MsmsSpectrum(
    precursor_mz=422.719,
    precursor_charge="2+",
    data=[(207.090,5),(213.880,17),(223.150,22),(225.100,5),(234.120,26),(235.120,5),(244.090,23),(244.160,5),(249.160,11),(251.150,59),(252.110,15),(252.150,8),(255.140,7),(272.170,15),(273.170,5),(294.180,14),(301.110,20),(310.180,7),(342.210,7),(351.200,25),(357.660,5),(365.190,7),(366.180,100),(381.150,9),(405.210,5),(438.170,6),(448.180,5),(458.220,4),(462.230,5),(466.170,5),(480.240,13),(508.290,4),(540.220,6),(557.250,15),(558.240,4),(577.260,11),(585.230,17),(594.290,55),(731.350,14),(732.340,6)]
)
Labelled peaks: 294.18 [y2], 351.20 [y3], 480.24 [y4], 594.29 [y5], 731.35 [y6], 366.18 [y6(2+)], 251.15 [b2], 365.19 [b3], 462.23 [y4-H2O], 577.26 [y5-NH3], 357.66 [y6-NH3(2+)], 244.09 [internal NE], 252.11 [internal HN], 381.15 [internal HNE], 438.17 [internal HNEG], 448.18 [internal NEGF]
ID: LHNEGFK, 99%
Modifications: none; Chemical formula: C38H57N11O11; Bonds covered: 5 of 6; Organism: Rattus norvegicus; Precursor neutral mass: 843.423 Da; Termini: one end was not made by the enzyme; Order not shown by the fragments: F6-K7

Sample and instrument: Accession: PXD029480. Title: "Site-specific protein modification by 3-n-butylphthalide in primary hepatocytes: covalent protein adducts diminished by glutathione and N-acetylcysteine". The sample was prepared from Rattus norvegicus. Digest: trypsin. Acquisition instrument: Q Exactive HF-X.